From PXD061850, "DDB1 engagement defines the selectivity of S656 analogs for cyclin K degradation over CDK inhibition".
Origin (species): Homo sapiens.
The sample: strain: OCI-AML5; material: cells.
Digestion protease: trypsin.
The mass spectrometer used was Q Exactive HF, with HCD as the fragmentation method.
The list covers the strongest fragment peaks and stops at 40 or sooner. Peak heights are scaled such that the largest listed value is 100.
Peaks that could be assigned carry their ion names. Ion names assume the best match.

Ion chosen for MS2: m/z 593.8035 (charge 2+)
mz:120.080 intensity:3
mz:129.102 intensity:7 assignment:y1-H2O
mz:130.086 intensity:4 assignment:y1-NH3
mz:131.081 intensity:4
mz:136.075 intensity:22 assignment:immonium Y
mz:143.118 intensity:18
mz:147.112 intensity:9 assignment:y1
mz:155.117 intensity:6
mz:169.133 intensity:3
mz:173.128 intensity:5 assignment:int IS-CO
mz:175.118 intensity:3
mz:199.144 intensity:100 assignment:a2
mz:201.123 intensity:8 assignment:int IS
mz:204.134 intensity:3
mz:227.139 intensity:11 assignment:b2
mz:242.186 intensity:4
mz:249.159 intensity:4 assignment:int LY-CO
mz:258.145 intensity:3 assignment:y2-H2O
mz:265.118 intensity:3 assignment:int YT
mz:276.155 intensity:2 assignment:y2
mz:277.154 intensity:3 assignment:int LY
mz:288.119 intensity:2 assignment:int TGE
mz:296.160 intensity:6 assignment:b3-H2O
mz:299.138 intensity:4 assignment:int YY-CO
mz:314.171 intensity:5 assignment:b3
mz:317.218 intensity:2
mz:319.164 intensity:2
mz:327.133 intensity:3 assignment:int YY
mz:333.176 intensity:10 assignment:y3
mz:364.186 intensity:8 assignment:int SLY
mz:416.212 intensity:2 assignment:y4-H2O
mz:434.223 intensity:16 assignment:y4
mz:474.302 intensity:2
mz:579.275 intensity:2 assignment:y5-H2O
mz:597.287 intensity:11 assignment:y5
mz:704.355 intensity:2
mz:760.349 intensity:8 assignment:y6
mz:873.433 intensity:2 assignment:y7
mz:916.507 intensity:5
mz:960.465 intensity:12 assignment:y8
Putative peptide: [+26.0157]-SISLYYTGEK (0.85)
Mods: an acetaldehyde adduct on the N-terminus; Theoretical neutral mass: 1185.5918 Da; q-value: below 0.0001; Organism: Homo sapiens; Precursor neutral mass: 1185.592 Da; Stretches of unproven order: S1-I2